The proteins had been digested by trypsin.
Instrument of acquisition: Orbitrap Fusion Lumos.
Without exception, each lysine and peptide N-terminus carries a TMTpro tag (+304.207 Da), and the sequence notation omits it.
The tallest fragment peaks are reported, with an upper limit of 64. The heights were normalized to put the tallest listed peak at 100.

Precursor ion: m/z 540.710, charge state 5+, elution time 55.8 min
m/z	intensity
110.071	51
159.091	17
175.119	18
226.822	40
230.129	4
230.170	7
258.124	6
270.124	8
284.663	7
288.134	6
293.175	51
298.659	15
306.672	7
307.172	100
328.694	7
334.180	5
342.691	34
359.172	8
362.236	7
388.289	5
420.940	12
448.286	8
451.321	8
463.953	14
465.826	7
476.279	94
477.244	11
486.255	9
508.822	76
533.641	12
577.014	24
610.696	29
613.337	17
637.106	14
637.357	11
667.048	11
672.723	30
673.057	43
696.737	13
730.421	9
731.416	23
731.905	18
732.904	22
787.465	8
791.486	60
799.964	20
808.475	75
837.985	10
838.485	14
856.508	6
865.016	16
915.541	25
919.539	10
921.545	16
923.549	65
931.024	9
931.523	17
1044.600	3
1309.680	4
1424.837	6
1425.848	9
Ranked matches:
1. GNHAWTLPEESSRPIIKR (99%)
Modified residues: only the fixed ones; Share of listed intensity explained: 56%; Bond coverage: 11 of 17; Measured neutral mass: 2698.514 Da
Annotation:
307.17 → b3^2+
476.28 → b2
808.48 → y11^2+
110.07 → immonium H
673.06 → y14^3+ M+1
342.69 → b4^2+
672.72 → y14^3+
610.70 → y13^3+
915.54 → y13^2+
577.01 → y12^3+
799.96 → y11-17^2+
175.12 → y1
613.34 → b3
159.09 → immonium W
865.02 → y12^2+
298.66 → b3-17^2+
463.95 → y9^3+
420.94 → y8^3+
477.24 → b6-18^2+
486.26 → b6^2+
270.12 → internal WT-18
448.29 → a2
359.17 → internal AWT
465.83 → y5^2+
362.24 → b1
288.13 → internal WT
258.12 → internal AW
856.51 → y12-17^2+
334.18 → b4-17^2+
230.13 → internal AW-28